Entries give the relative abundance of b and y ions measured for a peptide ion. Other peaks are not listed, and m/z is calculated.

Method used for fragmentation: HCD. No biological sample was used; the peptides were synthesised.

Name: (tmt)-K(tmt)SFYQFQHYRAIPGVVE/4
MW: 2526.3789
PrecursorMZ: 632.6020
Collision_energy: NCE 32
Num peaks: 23
148.060 30 y1
247.129 22 y2
294.218 2 b1++
411.268 3 b3++
492.800 4 b4++
500.271 2 y5
556.829 8 b5++
587.428 1 b1
615.338 6 b10+++
630.363 6 b6++
639.018 14 b11+++
676.712 32 b12+++
694.392 8 b7++
709.063 5 b13+++
728.070 100 b14+++
761.093 30 b15+++
762.922 2 b8++
794.116 2 b16+++
922.504 1 b10++
958.023 3 b11++
1014.565 9 b12++
1091.602 17 b14++
1141.136 3 b15++

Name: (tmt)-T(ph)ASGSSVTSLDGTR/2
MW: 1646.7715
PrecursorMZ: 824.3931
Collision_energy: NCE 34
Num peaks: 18
175.119 16 y1
276.167 1 y2
333.188 100 y3
411.184 14 b1
448.215 4 y4
482.221 2 b2
561.299 2 y5
626.275 1 b4
648.331 5 y6
749.379 6 y7
800.339 1 b6
848.447 3 y8
935.479 5 y9
1022.511 3 y10
1079.533 8 y11
1166.565 10 y12
1237.602 16 y13
1315.598 5 b11

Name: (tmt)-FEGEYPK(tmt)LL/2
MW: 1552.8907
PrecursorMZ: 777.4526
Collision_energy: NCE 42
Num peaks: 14
377.239 40 b1
506.281 36 b2
563.303 22 b3
602.444 9 y3
655.363 17 b7++
692.345 100 b4
699.497 80 y4
711.905 3 b8++
855.409 42 b5
862.560 15 y5
952.461 3 b6
991.603 1 y6
1048.624 7 y7
1177.667 4 y8

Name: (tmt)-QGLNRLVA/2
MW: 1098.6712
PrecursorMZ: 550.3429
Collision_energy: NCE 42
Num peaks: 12
189.123 12 y2
358.229 34 b1
399.743 100 b5++
415.250 68 b2
456.285 16 b6++
458.309 8 y4
505.819 11 b7++
528.334 69 b3
572.352 7 y5
642.377 38 b4
685.436 4 y6
742.457 36 y7

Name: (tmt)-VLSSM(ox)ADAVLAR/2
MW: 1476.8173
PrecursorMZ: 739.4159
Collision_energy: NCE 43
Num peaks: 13
175.119 62 y1
246.156 13 y2
329.239 75 b1
359.240 4 y3
442.323 31 b2
458.309 6 y4
475.242 2 y9++
529.355 100 b3
616.387 16 b4
644.373 6 y6
715.410 9 y7
949.477 3 y9
1020.523 4 b8

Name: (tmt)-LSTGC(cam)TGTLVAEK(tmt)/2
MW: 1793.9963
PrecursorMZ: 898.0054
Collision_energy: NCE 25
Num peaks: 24
343.254 93 b1
376.276 100 y1
430.286 42 b2
505.318 47 y2
531.334 34 b3
576.355 94 y3
588.355 18 b4
675.424 40 y4
726.882 3 y12++
748.386 21 b5
788.508 23 y5
849.434 26 b6
906.455 10 b7
946.577 36 y7
1007.503 21 b8
1047.625 23 y8
1120.587 28 b9
1207.655 11 y9
1219.655 50 b10
1264.677 28 y10
1290.693 25 b11
1365.724 21 y11
1419.735 40 b12
1452.757 59 y12

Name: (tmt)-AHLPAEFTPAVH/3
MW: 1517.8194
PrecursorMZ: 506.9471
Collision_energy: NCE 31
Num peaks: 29
156.077 55 y1
212.121 2 y4++
219.637 8 b2++
255.145 11 y2
262.645 1 y5++
276.179 11 b3++
301.207 11 b1
324.705 12 b4++
326.182 3 y3
360.224 19 b5++
423.235 39 y4
424.745 25 b6++
438.266 100 b2
484.745 35 y9++
498.279 12 b7++
524.283 12 y5
541.287 2 y10++
548.803 6 b8++
551.350 86 b3
597.329 3 b9++
632.848 3 b10++
671.351 11 y6
719.440 3 b5
800.394 13 y7
848.483 4 b6
871.431 12 y8
968.484 7 y9
995.551 1 b7
1096.599 2 b8

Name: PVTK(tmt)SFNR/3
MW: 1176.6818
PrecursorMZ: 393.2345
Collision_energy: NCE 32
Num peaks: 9
175.119 18 y1
197.128 7 b2
289.162 2 y2
298.176 1 b3
436.230 3 y3
440.764 9 y5++
491.288 100 y6++
523.262 12 y4
540.822 60 y7++

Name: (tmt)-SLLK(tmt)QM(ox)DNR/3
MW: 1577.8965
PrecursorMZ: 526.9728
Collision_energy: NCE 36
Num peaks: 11
175.119 12 y1
289.162 100 y2
317.202 5 b1
404.189 2 y3
430.286 7 b2
450.818 16 b4++
514.847 14 b5++
543.370 3 b3
588.365 2 b6++
645.878 22 b7++
702.900 5 b8++

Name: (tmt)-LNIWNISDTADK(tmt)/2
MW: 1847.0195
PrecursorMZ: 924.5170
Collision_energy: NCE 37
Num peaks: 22
343.254 40 b1
376.276 100 y1
457.297 95 b2
491.303 19 y2
562.340 14 y3
570.381 57 b3
663.387 46 y4
756.461 25 b4
778.414 11 y5
865.446 34 y6
870.503 43 b5
978.531 14 y7
983.588 15 b6
1070.620 4 b7
1092.573 19 y8
1185.646 15 b8
1278.653 19 y9
1286.694 3 b9
1357.731 2 b10
1391.737 4 y10
1472.758 8 b11
1505.780 6 y11

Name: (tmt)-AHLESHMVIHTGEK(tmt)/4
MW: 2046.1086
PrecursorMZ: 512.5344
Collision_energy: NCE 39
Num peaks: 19
219.637 15 b2++
276.179 6 b3++
301.207 19 b1
340.700 7 b4++
376.276 46 y1
400.727 15 y5++
438.266 100 b2
452.746 84 b6++
505.318 22 y2
518.266 63 b7++
551.350 19 b3
562.340 88 y3
567.800 40 b8++
624.342 9 b9++
663.387 63 y4
680.393 34 b4
684.369 9 y10++
767.425 21 b5
800.446 13 y5

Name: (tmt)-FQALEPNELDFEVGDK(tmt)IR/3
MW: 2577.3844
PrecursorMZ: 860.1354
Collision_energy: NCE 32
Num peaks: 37
175.119 15 y1
288.203 2 y2
323.234 68 y3++
377.239 21 b1
380.748 3 y4++
409.258 5 y5++
458.793 25 y6++
505.297 19 b2
523.314 4 y7++
576.334 21 b3
596.848 100 y8++
645.461 7 y3
654.361 5 y9++
689.418 26 b4
710.904 15 y10++
760.488 3 y4
775.425 3 y11++
817.509 17 y5
818.461 98 b5
832.446 1 y12++
880.973 69 y13++
916.578 10 y6
945.494 10 y14++
1002.036 7 y15++
1029.557 4 b7
1037.555 8 y16++
1045.620 6 y7
1101.584 8 y17++
1146.102 3 b16++
1158.599 8 b8
1192.689 7 y8
1202.644 8 b17++
1271.683 3 b9
1307.716 8 y9
1386.710 13 b10
1420.800 2 y10
1933.938 2 b15